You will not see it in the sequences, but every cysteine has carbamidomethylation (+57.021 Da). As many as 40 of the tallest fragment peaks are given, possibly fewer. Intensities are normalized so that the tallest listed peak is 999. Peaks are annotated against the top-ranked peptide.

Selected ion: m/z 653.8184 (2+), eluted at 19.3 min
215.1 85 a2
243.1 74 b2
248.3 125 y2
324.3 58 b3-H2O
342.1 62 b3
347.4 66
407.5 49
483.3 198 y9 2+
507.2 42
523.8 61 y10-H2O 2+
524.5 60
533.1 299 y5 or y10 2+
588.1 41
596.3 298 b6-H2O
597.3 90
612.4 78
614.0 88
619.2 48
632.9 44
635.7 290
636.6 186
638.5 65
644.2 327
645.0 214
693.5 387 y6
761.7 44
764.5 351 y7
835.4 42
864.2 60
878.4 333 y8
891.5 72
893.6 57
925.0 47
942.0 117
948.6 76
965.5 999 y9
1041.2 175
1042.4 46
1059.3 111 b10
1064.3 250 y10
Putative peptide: ELVSNACDAVTK
Assignment confidence: 0.99
Other candidates: none
Modifications: only the fixed ones; Formula: C53H91N15O21S; Monoisotopic mass: 1305.6235 Da; Precursor error: -0.9 ppm; Backbone bonds with an ion: 6 of 11; From protein: Chaperone protein HtpG (htpG, A0A136WDI6); Protein positions: 32-43; Species: Anaerotignum neopropionicum; Precursor neutral mass: 1305.622 Da

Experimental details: The study's record names Acetobacterium wieringae and Anaerotignum neopropionicum DSM 3847. The study asks how a synthetic co-culture of the carboxydotrophic acetogen Acetobacterium wieringae strain JM and the propionigenic Anaerotignum neopropionicum converts carbon monoxide into propionate. Co-cultures grown on CO with acetate were sampled for proteomics at the acetogenic phase (day 4) and at later propionigenic phases (days 11 and 15); gel lanes were cut into slices and measured separately. The sample: strain: Acetobacterium wieringae strain JM + Anaerotignum neopropionicum DSM 3847; material: cell pellet; treatment: carbon monoxide with 20 mM acetate; medium: basal medium with 1 mM formate, 0.1 g/L yeast extract, 20 mM acetate, CO/N2/CO2 (50:30:20) headspace; time: day 15; extract: SDS lysate, in-gel trypsin digest; fraction: gel slice 2. The protease here was trypsin. Fragmentation by CID; spectra measured on LTQ Orbitrap. MS2 resolution: low (0.5 m/z tolerance).